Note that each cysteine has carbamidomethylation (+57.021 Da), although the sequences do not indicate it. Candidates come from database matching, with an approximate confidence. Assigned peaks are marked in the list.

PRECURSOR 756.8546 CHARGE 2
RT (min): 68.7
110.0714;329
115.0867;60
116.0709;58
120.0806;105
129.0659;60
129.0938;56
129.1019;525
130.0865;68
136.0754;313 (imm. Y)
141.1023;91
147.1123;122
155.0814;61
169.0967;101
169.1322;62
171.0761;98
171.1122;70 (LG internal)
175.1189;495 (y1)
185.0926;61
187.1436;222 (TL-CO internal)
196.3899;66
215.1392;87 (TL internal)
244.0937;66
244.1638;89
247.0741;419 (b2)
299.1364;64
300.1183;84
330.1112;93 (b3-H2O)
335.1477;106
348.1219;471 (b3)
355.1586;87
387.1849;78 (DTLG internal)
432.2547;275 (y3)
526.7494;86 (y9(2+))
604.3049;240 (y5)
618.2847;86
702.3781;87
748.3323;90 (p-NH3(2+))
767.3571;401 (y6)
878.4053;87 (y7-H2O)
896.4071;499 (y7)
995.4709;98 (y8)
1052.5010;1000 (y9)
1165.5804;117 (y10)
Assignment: MDTLGVEYGDKER
Probability: 99%
Precursor mass error: +1.3 ppm
Share of listed intensity explained: 66%
Backbone bonds with an ion: 9 of 12
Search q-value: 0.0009
Protein match: Guanine nucleotide-binding protein G(o) subunit alpha (Gnao1, P18872)
Location: 88-100
Taxon: Mus musculus
Precursor neutral mass: 1511.695 Da

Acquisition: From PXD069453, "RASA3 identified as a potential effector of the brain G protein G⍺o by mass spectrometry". The material is from Mus musculus. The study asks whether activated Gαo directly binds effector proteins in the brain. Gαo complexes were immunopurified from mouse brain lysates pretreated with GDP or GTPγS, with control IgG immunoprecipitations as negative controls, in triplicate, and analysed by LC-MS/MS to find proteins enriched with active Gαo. Conditions of this sample: material: whole brain lysate immunoprecipitate; treatment: anti-Gαo IP, GDP; dose: 100 µM nucleotide; extract: gel plug in-gel tryptic digest. The proteins underwent trypsin digestion. MS instrument: Q Exactive Plus.